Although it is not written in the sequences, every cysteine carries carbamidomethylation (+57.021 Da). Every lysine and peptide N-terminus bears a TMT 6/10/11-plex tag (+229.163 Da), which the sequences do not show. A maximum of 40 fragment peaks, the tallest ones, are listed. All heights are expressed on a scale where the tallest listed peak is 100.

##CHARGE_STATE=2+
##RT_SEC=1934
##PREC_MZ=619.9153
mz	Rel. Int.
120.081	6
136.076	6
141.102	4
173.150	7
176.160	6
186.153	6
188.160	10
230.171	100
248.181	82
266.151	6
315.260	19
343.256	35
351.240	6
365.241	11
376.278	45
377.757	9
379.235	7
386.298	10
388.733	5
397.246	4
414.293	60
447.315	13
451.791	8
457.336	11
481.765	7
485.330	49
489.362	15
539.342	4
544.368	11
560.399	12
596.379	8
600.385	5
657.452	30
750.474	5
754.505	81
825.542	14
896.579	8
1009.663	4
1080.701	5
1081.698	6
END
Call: LAAPPALK
Certainty: firm
PTMs: only the fixed ones
From protein: DNA polymerase delta subunit 3 (Pold3, A0A8I6G366)
Protein positions: 368-375
Stretches of unproven order: none
Peak assignments: {"376.278": "y_1", "489.362": "y_2", "560.399": "y_3", "657.452": "y_4", "754.505": "y_5", "377.757": "y_5++", "825.542": "y_6", "896.579": "y_7", "343.256": "b_1", "414.293": "b_2", "485.330": "b_3", "750.474": "b_6", "315.260": "a_1", "386.298": "a_2", "457.336": "a_3", "266.151": "internal APP", "379.235": "internal PPAL", "230.171": "intact tag"}

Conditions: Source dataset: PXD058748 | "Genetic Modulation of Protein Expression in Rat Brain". Origin (species): Rattus norvegicus. Sample details: material: whole brain. For digestion, trypsin was used. How were the spectra acquired? On Orbitrap Fusion, using HCD.